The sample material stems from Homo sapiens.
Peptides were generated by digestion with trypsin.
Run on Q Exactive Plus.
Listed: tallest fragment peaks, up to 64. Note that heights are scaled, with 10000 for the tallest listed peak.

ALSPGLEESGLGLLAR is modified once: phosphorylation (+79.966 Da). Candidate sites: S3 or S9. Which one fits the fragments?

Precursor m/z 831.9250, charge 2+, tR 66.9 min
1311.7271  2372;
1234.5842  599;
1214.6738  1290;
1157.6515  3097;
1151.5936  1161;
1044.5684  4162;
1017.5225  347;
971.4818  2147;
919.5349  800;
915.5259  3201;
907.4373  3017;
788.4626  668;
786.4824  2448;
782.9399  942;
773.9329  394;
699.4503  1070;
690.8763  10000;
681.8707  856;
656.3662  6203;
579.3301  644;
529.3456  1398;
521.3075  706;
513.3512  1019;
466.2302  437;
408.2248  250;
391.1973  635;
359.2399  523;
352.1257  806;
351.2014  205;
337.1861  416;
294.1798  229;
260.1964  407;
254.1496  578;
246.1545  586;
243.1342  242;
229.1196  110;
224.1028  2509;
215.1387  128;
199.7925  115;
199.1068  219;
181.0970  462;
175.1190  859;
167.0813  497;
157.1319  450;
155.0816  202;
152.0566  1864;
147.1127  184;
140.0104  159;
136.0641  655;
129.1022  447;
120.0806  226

The signal assigned to y13++ at 656.3662, y9 at 915.5259 and y10 at 1044.5684 is compatible with S3 and not with S9. Position of the modification: S3. Written out: ALS[Phospho]PGLEESGLGLLAR.

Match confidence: 99%
Peak identities: 155.0816 -> int PG | 157.1319 -> a2 | 175.1190 -> y1 | 215.1387 -> int LE-CO | 243.1342 -> int LE | 246.1545 -> y2 | 254.1496 -> b3-H3PO4 | 351.2014 -> b4-H3PO4 | 352.1257 -> b3 | 359.2399 -> y3 | 408.2248 -> b5-H3PO4 | 521.3075 -> b6-H3PO4 | 529.3456 -> y5 | 579.3301 -> y11++ | 656.3662 -> y13++ | 690.8763 -> y14-H3PO4++ | 699.4503 -> y7 | 782.9399 -> prec-H3PO4++ | 786.4824 -> y8 | 915.5259 -> y9 | 1044.5684 -> y10 | 1157.6515 -> y11 | 1214.6738 -> y12 | 1311.7271 -> y13